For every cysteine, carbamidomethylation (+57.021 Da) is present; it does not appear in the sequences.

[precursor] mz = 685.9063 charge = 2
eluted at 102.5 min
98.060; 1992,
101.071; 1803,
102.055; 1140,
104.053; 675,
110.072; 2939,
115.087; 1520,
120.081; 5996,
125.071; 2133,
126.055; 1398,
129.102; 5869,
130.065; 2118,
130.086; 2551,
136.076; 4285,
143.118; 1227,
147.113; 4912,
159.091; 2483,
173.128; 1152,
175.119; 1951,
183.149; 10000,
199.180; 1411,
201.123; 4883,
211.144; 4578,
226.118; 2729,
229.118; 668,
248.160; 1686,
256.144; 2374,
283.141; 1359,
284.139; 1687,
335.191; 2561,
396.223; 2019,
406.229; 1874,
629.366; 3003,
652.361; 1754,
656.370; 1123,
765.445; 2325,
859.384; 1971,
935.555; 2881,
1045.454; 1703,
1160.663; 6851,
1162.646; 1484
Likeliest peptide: LPPQGILFVASTK (prob. 99%)
Elemental formula: C65H107N15O17
Mass error: +0.8 ppm
Intensity explained: 60%
Cleavages seen: 9 of 12
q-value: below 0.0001
Organism: Glycine max
Observed mass: 1369.798 Da
Assignments:
ion	m/z
a2	183.149
y11	1160.663
F immonium	120.081
y1-H2O	129.102
y1	147.113
b2	211.144
y12++	629.366
y9	935.555
int(PQ)	226.118
y3	335.191
y1-NH3	130.086
y7	765.445
int(PQGI)	396.223
y4	406.229
Q immonium	101.071
y6	652.361
y2	248.160
int(PQG)	283.141

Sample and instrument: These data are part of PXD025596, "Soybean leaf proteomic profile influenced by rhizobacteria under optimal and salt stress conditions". The sample is from Glycine max. The sample: material: leaf; setting: growth chamber, vermiculite; time: 28 days after planting. Proteolytic enzyme: trypsin. Analysis was carried out on Q Exactive HF.